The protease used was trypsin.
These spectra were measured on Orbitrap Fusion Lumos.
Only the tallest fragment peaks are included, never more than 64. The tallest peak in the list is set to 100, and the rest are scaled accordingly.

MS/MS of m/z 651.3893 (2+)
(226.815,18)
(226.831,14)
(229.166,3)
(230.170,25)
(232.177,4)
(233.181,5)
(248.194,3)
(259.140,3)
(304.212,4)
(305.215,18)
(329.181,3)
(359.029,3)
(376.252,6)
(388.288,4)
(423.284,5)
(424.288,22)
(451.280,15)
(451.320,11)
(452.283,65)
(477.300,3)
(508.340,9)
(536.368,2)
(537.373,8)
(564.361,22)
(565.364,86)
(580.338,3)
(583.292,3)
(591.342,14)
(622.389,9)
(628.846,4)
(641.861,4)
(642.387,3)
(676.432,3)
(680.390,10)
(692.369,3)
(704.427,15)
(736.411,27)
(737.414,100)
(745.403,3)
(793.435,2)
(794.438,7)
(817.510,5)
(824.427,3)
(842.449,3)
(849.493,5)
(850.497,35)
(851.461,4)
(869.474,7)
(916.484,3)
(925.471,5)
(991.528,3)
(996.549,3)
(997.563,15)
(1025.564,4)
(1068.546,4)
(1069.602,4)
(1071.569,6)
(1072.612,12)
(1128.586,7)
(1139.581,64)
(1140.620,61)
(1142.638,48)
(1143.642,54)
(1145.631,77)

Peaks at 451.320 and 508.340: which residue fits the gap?
The distance between the peaks is 57.020, which fits the residue mass of glycine (G), 57.021.

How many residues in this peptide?
It has 7 residues.

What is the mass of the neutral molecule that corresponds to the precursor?
1300.764 Da; that is (m/z − 1.00728) times 2.

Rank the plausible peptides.
(tmtpro)-FIGDGGK(tmtpro), almost certain

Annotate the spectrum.
737.414 -> b4; 565.364 -> b2; 452.283 -> b1; 850.497 -> y6; 424.288 -> a1; 305.215 -> tag ion; 451.320 -> y1; 680.390 -> y4; 622.389 -> b3; 508.340 -> y2; 537.373 -> a2; 794.438 -> b5; 851.461 -> b6; 642.387 -> precursor-H2O²⁺

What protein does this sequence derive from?
Small ribosomal subunit protein bS18 (rpsR, Q6MPB8), residues 30 to 36.